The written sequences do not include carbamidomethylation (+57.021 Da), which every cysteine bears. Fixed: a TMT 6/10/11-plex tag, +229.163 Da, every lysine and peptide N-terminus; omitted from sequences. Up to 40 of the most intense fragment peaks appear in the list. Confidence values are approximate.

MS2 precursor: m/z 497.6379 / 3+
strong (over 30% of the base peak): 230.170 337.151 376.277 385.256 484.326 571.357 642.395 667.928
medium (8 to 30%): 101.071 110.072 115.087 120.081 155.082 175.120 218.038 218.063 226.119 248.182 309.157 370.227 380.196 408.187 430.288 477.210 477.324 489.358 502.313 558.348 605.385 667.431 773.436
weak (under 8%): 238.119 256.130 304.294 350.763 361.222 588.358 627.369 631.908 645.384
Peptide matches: {"SLQSQLQTK": "99%"}
Modified residues: only the fixed ones
Formula: C59[13C]8H117N15[15N]2O20
Mass error: +3.3 ppm
Intensity explained: 20%
Protein: Golgin B1 (Golgb1, G3V6A8)
Residues: 827-835
Taxon: Rattus norvegicus
Neutral mass: 1489.892 Da
Residues whose order the peaks leave open: S1-L2
Assigned peaks:
y(1): 376.28
y(2): 477.32
y(3): 605.39
b(2): 430.29
b(3): 558.35
b(4): 645.38
b(5): 773.44
y(3)-NH3: 588.36
b(4)-H2O: 627.37
Imm-Q: 101.07
tag ion: 230.17

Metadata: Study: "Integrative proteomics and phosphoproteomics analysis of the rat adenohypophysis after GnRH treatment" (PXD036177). The sample material stems from Rattus norvegicus. The sample: material: adenohypophysis; multiplexed conditions: negative control and GnRH (gonadorelin) treated. Cleavage enzyme: trypsin. The fragmentation method was HCD, and the measurements were made on Q Exactive HF.